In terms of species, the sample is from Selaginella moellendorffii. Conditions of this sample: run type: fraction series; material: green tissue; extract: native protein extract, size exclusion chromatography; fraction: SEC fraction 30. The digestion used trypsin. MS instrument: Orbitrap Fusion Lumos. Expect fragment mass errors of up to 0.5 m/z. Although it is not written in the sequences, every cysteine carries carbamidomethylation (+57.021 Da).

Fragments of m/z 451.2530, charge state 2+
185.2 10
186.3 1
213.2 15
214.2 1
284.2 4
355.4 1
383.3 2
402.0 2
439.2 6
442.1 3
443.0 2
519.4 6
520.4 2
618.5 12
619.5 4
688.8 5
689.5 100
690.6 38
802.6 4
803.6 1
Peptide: VLAVDDAAK [99%]
Formula: C39H68N10O14
Matched intensity: 91%
Cleavages seen: 4 of 8
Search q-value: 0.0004
Protein match: Bet v I/Major latex protein domain-containing protein (SELMODRAFT_18100, D8T4D4)
Precursor neutral mass: 900.491 Da
Order not fixed by the main ion series: D5-K9
Peak identities: 185.2 is a(2), 213.2 is b(2), 284.2 is b(3), 383.3 is b(4), 402.0 is y(8)(2+), 519.4 is y(5), 520.4 is y(5) isotope, 618.5 is y(6), 619.5 is y(6) isotope, 689.5 is y(7), 690.6 is y(7) isotope, 802.6 is y(8), 803.6 is y(8) isotope